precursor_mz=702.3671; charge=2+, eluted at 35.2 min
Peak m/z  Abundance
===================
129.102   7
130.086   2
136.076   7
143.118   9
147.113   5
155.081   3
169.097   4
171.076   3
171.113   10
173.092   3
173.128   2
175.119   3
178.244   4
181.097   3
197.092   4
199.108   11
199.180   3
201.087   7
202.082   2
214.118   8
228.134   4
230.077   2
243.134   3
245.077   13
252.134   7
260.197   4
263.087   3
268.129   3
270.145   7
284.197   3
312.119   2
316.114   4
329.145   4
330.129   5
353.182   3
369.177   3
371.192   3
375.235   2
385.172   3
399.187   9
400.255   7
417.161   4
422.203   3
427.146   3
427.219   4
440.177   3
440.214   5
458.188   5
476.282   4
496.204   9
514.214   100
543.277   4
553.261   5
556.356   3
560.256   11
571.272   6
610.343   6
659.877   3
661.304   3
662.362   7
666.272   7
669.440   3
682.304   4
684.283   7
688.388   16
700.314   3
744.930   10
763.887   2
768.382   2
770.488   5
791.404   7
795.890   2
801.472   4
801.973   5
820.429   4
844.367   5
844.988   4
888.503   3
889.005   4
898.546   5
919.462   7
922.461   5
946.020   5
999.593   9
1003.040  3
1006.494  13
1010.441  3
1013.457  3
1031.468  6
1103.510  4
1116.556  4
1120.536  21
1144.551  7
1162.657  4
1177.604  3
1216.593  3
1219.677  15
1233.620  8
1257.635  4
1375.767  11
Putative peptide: AVINSQEWTLSR
Confidence: very high, 99%
Elemental formula: C61H98N18O20
Calculated mass: 1402.7205 Da
Intensity explained: 16%
Bond coverage: 9 of 11
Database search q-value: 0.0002
Source protein: Arf-GAP with GTPase, ANK repeat and PH domain-containing protein 2 (AGAP2, Q99490)
Measured neutral mass: 1402.720 Da
Residues whose order the peaks leave open: A1-V2, L10-S11
What each peak is: [(143.12, "a2"), (171.11, "b2"), (175.12, "y1"), (284.20, "b3"), (375.24, "y3"), (476.28, "y4"), (662.36, "y5"), (791.40, "y6"), (919.46, "y7"), (1006.49, "y8"), (1103.51, "y9-NH3"), (1120.54, "y9"), (1216.59, "y10-NH3"), (1233.62, "y10")]
Looks chimeric with: VNNSSLIGVGYTQTLRPGVK [z=3] - y1 147.11, b2 214.12, y4 400.26, y5 556.36, y6 669.44, y7 770.49, y8 898.55, y9 999.59, y10 1162.66, y11 1219.68, y13 1375.77

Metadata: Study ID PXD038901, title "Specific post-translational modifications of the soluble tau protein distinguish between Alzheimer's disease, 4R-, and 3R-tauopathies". The sample was taken from Homo sapiens. Sample conditions: material: post mortem brain cortex. For digestion, trypsin was used. Peptides were fragmented with HCD and the spectra were recorded on Orbitrap Fusion Lumos.